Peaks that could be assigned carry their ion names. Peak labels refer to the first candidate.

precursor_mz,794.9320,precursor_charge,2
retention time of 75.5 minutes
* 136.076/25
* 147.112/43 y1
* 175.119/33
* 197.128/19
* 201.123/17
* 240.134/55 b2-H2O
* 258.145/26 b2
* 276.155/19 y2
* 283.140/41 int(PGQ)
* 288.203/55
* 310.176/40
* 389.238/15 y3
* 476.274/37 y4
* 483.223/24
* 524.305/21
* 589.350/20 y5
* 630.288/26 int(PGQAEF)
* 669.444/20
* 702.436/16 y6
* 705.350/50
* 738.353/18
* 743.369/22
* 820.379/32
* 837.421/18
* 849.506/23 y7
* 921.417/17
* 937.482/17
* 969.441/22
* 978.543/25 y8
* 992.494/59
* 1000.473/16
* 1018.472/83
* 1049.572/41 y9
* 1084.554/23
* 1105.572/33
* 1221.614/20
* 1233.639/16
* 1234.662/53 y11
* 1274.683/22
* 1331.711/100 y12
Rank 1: EKPGQAEFLLSLEK
How sure: confident, 99%
Close rivals: -
Mods: none
Formula: C72H117N17O23
Error: -0.9 ppm
Intensity explained: 43%
Measured neutral mass: 1587.849 Da

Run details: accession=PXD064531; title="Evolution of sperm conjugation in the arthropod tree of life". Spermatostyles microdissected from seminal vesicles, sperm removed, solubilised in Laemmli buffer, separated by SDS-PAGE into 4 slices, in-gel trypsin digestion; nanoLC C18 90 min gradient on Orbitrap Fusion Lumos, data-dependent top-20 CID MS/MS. Experimental condition: organism: Cuerna striata; material: spermatostyles (pooled from several males); extract: SDS-PAGE gel slice, in-gel tryptic digest; fraction: gel slice 3. The proteins underwent trypsin digestion. Spectra from Orbitrap Fusion Lumos.